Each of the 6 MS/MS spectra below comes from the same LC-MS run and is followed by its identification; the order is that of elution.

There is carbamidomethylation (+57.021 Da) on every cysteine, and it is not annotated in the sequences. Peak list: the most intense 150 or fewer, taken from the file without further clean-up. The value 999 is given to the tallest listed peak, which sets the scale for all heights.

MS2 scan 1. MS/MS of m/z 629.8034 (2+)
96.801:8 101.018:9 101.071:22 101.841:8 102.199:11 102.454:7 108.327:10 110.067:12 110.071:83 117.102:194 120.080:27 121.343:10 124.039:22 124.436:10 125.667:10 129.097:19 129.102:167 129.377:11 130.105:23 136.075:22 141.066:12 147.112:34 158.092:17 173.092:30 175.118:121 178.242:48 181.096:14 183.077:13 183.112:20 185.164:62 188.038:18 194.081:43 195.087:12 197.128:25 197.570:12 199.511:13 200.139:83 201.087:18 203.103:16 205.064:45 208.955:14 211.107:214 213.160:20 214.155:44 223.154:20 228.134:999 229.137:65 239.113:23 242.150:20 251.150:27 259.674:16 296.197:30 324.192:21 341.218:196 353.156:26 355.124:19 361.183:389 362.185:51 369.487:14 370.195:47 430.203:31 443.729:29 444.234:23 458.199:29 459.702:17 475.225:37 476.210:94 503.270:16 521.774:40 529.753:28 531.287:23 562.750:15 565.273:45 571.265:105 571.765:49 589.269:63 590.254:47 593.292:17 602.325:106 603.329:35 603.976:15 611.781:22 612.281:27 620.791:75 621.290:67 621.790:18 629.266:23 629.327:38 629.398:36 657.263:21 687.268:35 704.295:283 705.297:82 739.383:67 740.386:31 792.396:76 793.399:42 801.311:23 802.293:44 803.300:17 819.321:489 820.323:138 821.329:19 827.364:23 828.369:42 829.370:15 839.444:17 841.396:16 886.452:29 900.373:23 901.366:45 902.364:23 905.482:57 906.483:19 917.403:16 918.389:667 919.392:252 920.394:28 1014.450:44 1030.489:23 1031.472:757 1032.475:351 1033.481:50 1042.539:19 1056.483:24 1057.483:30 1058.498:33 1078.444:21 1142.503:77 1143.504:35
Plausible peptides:
- VQIVDNNN(+0.98)GER	95%
Explained peaks: 175.118 [y1], 361.183 [y3], 476.210 [y4], 590.254 [y5], 704.295 [y6], 819.321 [y7], 918.389 [y8], 459.702 [y8^2], 1031.472 [y9], 228.134 [b2], 341.218 [b3], 158.092 [y1-17], 458.199 [y4-18], 687.268 [y6-17], 801.311 [y7-18], 802.293 [y7-17], 900.373 [y8-18], 901.366 [y8-17], 1014.450 [y9-17], 1142.503 [y10-17], 571.265 [y10-18^2], 211.107 [b2-17], 324.192 [b3-17], 200.139 [a2], 185.164 [IV-28 internal], 213.160 [IV internal], 214.155 [QI-28 internal], 242.150 [QI internal], 101.071 [imm. Q], 229.137 [b2 isotope], 362.185 [y3 isotope], 571.765 [y10-18^2 isotope], 705.297 [y6 isotope], 803.300 [y7-17 isotope], 820.323 [y7 isotope], 821.329 [y7 2nd isotope], 902.364 [y8-17 isotope], 919.392 [y8 isotope], 920.394 [y8 2nd isotope], 1032.475 [y9 isotope], 1033.481 [y9 2nd isotope], 1143.504 [y10-17 isotope]

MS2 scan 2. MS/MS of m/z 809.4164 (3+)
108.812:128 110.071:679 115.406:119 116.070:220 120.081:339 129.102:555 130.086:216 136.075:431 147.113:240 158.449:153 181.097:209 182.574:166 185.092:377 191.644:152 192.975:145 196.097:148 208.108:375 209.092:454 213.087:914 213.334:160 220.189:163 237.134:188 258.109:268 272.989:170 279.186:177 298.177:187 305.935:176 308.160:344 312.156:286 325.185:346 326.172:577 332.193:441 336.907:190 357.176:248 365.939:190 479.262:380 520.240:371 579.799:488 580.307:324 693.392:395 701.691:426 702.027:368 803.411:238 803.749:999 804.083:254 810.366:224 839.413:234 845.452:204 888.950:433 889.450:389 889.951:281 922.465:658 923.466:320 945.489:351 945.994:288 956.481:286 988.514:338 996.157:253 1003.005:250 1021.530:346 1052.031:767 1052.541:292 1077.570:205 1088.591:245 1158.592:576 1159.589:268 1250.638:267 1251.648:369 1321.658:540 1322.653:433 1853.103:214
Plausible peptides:
- QPVPDIVNE(+14.02)VYHVNDLTFGQK	90%
Explained peaks: 147.113 [y1], 332.193 [y3], 479.262 [y4], 693.392 [y6], 922.465 [y8], 1021.530 [y9], 1158.592 [y10], 579.799 [y10^2], 1321.658 [y11], 839.413 [y14^2], 888.950 [y15^2], 945.489 [y16^2], 1003.005 [y17^2], 325.185 [b3], 129.102 [y1-18], 130.086 [y1-17], 208.108 [b2-18], 209.092 [b2-17], 308.160 [b3-17], 520.240 [b5-17], 845.452 [b8-18], 988.514 [b9-18], 1250.638 [b11-18], 803.411 [prec-18^3], 803.749 [prec-17^3], 185.092 [PD-28 internal], 213.087 [PD internal], 237.134 [HV internal], 258.109 [NE(+14.02) internal], 312.156 [VPD internal], 326.172 [PDI internal], 357.176 [VNE(+14.02) internal], 110.071 [imm. H], 120.081 [imm. F], 136.075 [imm. Y], 804.083 [prec-17^3 isotope], 889.450 [y15^2 isotope], 889.951 [y15^2 2nd isotope], 923.466 [y8 isotope], 945.994 [y16^2 isotope], 1159.589 [y10 isotope], 1251.648 [b11-18 isotope], 1322.653 [y11 isotope]

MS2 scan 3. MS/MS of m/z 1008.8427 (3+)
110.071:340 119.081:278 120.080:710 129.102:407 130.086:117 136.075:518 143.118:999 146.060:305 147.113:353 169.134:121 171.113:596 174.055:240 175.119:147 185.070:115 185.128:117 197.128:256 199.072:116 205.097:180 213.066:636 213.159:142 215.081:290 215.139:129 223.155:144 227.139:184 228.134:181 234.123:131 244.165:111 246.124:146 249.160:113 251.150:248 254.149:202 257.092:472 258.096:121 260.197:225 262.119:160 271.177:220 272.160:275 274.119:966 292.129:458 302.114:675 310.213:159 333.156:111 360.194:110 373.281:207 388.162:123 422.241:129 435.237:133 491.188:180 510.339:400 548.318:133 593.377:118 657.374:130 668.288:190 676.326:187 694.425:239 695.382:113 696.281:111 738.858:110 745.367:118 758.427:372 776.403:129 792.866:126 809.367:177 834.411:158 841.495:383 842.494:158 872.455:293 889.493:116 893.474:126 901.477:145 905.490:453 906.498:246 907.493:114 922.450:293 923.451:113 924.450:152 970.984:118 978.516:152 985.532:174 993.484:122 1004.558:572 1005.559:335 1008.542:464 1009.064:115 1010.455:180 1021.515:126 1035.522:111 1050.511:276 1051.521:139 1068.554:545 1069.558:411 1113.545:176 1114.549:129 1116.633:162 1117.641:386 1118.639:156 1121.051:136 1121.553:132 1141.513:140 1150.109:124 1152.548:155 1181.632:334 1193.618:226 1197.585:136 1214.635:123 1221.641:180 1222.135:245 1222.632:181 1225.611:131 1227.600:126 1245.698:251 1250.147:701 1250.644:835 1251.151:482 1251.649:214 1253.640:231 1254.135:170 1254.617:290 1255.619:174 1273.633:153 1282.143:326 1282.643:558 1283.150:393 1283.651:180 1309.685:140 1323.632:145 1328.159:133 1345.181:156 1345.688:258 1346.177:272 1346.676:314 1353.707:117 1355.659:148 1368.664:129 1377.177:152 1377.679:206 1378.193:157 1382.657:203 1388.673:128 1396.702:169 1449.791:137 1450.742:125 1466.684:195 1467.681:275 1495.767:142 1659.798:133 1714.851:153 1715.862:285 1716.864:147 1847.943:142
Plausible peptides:
- GLTW(+3.99)GGSFFRPEATGFGALYFTM(+15.99)HLLK	90%
Explained peaks: 147.113 [y1], 260.197 [y2], 373.281 [y3], 510.339 [y4], 657.374 [y5], 758.427 [y6], 905.490 [y7], 1068.554 [y8], 1181.632 [y9], 1309.685 [y11], 1253.640 [y22^2], 1282.143 [y23^2], 1377.177 [y24^2], 171.113 [b2], 272.160 [b3], 1113.545 [b10], 922.450 [b18^2], 129.102 [y1-18], 130.086 [y1-17], 593.377 [y5-64], 694.425 [y6-64], 841.495 [y7-64], 1004.558 [y8-64], 1117.641 [y9-64], 1245.698 [y11-64], 1449.791 [y13-64], 1495.767 [y13-18], 1250.147 [y23-64^2], 1273.633 [y23-17^2], 1345.181 [y24-64^2], 1368.664 [y24-17^2], 254.149 [b3-18], 143.118 [a2], 244.165 [a3], 262.119 [GFG internal], 274.119 [GSF-18 internal], 292.129 [GSF internal], 333.156 [GFGA internal], 110.071 [imm. H], 120.080 [imm. F], 136.075 [imm. Y], 842.494 [y7-64 isotope], 906.498 [y7 isotope], 1005.559 [y8-64 isotope], 1069.558 [y8 isotope], 1114.549 [b10 isotope], 1118.639 [y9-64 isotope], 1250.644 [y23-64^2 isotope], 1251.151 [y23-64^2 2nd isotope], 1251.649 [y23-64^2 3rd isotope], 1254.135 [y22^2 isotope], 1282.643 [y23^2 isotope], 1283.150 [y23^2 2nd isotope], 1283.651 [y23^2 3rd isotope], 1345.688 [y24-64^2 isotope], 1377.679 [y24^2 isotope]

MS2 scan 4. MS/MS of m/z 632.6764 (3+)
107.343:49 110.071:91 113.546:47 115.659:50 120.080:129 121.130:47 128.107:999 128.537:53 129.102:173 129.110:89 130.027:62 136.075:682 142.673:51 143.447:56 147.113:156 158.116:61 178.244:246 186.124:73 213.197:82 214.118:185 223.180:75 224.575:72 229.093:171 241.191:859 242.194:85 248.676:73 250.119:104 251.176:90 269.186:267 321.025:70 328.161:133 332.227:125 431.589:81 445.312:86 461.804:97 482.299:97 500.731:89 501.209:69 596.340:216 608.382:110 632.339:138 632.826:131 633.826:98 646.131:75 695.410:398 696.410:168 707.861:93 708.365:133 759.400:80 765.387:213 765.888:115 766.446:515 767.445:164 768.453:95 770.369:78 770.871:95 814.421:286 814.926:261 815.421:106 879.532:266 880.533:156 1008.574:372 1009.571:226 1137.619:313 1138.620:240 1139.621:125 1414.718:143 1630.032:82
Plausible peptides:
- (+42.01)-LIVNNYEELASYLGKK	85%
- none of these	15%
Explained peaks: 147.113 [y1], 332.227 [y3], 445.312 [y4], 608.382 [y5], 695.410 [y6], 766.446 [y7], 879.532 [y8], 1008.574 [y9], 1137.619 [y10], 1414.718 [y12], 707.861 [y12^2], 814.421 [y14^2], 269.186 [b2], 482.299 [b4], 596.340 [b5], 759.400 [b6], 129.102 [y1-18], 251.176 [b2-18], 128.107 [a1], 241.191 [a2], 186.124 [GK internal], 214.118 [VN internal], 229.093 [NN internal], 328.161 [VNN internal], 136.075 [imm. Y], 129.110 [a1 isotope], 242.194 [a2 isotope], 696.410 [y6 isotope], 708.365 [y12^2 isotope], 767.445 [y7 isotope], 768.453 [y7 2nd isotope], 814.926 [y14^2 isotope], 815.421 [y14^2 2nd isotope], 880.533 [y8 isotope], 1009.571 [y9 isotope], 1138.620 [y10 isotope], 1139.621 [y10 2nd isotope]

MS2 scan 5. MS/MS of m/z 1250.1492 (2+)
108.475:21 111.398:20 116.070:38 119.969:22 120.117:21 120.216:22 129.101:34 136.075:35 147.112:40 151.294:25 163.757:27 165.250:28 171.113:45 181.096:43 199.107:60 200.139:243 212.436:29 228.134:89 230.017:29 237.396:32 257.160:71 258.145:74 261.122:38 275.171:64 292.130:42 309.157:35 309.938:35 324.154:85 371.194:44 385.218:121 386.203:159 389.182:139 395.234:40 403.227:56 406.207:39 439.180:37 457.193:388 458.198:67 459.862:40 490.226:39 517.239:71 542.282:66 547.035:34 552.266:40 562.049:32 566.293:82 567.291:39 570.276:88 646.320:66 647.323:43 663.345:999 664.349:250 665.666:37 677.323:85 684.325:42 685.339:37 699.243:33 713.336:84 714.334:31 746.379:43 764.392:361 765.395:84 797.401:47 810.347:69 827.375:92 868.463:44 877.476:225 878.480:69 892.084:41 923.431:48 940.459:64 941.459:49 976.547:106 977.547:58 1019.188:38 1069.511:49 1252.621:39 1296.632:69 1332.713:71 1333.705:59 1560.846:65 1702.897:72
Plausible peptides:
- NIPTE(+14.02)DLE(+14.02)NLENLVLTPYQQK	85%
- none of these	15%
Explained peaks: 147.112 [y1], 275.171 [y2], 403.227 [y3], 566.293 [y4], 663.345 [y5], 764.392 [y6], 877.476 [y7], 976.547 [y8], 1332.713 [y11], 1702.897 [y14], 228.134 [b2], 684.325 [b6], 797.401 [b7], 940.459 [b8], 1296.632 [b11], 129.101 [y1-18], 257.160 [y2-18], 258.145 [y2-17], 385.218 [y3-18], 386.203 [y3-17], 646.320 [y5-17], 746.379 [y6-18], 552.266 [b5-17], 923.431 [b8-17], 200.139 [a2], 171.113 [PT-28 internal], 181.096 [PT-18 internal], 199.107 [PT internal], 261.122 [PY internal], 292.130 [YQ internal], 371.194 [LE(+14.02)N internal], 389.182 [PYQ internal], 457.193 [PTE(+14.02)D internal], 490.226 [TPYQ internal], 517.239 [PYQQ internal], 570.276 [PTE(+14.02)DL internal], 713.336 [PTE(+14.02)DLE(+14.02) internal], 136.075 [imm. Y], 458.198 [PTE(+14.02)D internal isotope], 647.323 [y5-17 isotope], 664.349 [y5 isotope], 714.334 [PTE(+14.02)DLE(+14.02) internal isotope], 765.395 [y6 isotope], 878.480 [y7 isotope], 941.459 [b8 isotope], 977.547 [y8 isotope], 1333.705 [y11 isotope]

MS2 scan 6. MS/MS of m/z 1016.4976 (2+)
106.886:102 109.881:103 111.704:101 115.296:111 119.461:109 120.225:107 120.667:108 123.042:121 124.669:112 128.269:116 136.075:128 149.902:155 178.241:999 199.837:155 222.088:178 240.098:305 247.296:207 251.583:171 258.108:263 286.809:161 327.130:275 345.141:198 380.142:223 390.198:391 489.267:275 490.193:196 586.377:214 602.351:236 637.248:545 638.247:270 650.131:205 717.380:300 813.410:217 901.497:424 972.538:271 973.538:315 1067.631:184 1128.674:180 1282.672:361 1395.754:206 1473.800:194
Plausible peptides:
- (+42.01)-NTSYEIFYAALDIVNEK	90%
Explained peaks: 390.198 [y3], 489.267 [y4], 602.351 [y5], 717.380 [y6], 901.497 [y8], 972.538 [y9], 1282.672 [y11], 1395.754 [y12], 258.108 [b2], 345.141 [b3], 637.248 [b5], 240.098 [b2-18], 327.130 [b3-18], 490.193 [b4-18], 136.075 [imm. Y], 638.247 [b5 isotope], 973.538 [y9 isotope]

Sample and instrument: Taxonomy: Prevotella intermedia ATCC 25611 = DSM 20706. The sample: strain: ATCC 25611; medium: brain-heart infusion and tryptic soy broth with hemin, vitamin K and cysteine; time: 24 h growth. For digestion, trypsin was used. Instrument used: Orbitrap Fusion Lumos.